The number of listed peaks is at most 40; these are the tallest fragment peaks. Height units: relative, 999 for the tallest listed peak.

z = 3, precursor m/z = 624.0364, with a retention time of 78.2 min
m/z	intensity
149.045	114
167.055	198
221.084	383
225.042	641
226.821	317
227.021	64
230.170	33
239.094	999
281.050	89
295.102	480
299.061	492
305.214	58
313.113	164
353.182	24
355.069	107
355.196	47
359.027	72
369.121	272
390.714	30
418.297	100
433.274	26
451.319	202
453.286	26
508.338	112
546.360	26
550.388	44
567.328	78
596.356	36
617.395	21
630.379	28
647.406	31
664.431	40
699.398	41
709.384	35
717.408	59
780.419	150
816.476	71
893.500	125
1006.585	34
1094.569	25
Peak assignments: 451.319: y_1, 508.338: y_2, 433.274: b_1, 709.384: b_3, 780.419: b_4, 893.500: b_5, 1006.585: b_6, 305.214: intact tag
Sequence: [TMTpro]-QFEALLVEQGK[TMTpro] - 0.90
Modifications: a TMTpro tag on the N-terminus and a TMTpro tag on K11; Formula: C73[13C]14H142N16[15N]4O24; Precursor error: +0.9 ppm; Intensity explained: 13%; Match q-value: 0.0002; Source protein: Putative potassium/proton antiporter (kef, Q6MKW0); Residues: 485-495; Species: Bdellovibrio bacteriovorus

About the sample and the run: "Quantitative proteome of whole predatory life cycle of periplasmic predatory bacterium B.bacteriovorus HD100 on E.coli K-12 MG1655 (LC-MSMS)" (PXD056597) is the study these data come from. Species: Bdellovibrio bacteriovorus HD100. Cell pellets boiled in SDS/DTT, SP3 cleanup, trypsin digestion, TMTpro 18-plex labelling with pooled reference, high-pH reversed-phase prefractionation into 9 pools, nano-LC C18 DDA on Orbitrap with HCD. Digestion was done with trypsin. MS used: Orbitrap Fusion Lumos.